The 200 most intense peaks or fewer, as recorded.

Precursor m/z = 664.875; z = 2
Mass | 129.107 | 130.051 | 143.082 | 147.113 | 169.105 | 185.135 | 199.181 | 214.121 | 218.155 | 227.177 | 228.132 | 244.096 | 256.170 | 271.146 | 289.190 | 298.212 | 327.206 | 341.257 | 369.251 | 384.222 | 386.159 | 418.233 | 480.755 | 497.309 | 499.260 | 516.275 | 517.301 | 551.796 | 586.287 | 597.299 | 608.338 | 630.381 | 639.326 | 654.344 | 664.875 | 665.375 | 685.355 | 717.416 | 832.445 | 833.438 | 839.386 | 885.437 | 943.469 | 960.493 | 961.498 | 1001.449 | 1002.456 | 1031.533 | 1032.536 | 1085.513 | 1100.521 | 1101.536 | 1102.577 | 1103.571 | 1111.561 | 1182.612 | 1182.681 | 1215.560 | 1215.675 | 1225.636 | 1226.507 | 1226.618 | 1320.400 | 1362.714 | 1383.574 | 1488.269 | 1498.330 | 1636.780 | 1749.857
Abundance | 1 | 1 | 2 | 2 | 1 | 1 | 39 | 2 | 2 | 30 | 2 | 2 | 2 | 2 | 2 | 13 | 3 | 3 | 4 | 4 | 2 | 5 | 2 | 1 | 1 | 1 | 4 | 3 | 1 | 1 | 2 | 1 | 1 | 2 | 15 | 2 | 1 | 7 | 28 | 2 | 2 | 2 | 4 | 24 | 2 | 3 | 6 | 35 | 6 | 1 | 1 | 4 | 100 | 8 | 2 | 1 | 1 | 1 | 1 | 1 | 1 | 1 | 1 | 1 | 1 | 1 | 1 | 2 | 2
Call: LIAAQDSLVEAAK (prob. 99%)
Elemental formula: C58H101N15O20; Matched intensity: 85%; Cleavages seen: 12 of 12; Precursor neutral mass: 1327.735 Da; Residues whose order the peaks leave open: none
Peak identities:
- 143.082: internal AA
- 147.113: y1
- 199.181: a2
- 218.155: y2
- 227.177: b2
- 244.096: internal QD
- 289.190: y3
- 298.212: b3
- 341.257: a4
- 369.251: b4
- 418.233: y4
- 480.755: y9++
- 497.309: b5
- 516.275: y10++
- 517.301: y5
- 551.796: y11++
- 608.338: y12++
- 630.381: y6
- 664.875: prec++
- 665.375: prec++ isotope
- 717.416: y7
- 832.445: y8
- 943.469: y9-NH3
- 960.493: y9
- 961.498: y9 isotope
- 1031.533: y10
- 1032.536: y10 isotope
- 1102.577: y11
- 1103.571: y11 isotope
- 1215.675: y12

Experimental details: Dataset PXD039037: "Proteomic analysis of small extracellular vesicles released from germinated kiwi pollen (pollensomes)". The origin of the sample is Actinidia chinensis. Recorded for this sample: material: extracellular vesicles from pollen; treatment: germinated pollen; medium: germination medium (10% sucrose, boric acid, calcium nitrate). Peptides were produced with trypsin as the protease. The instrument in this experiment was TripleTOF 6600.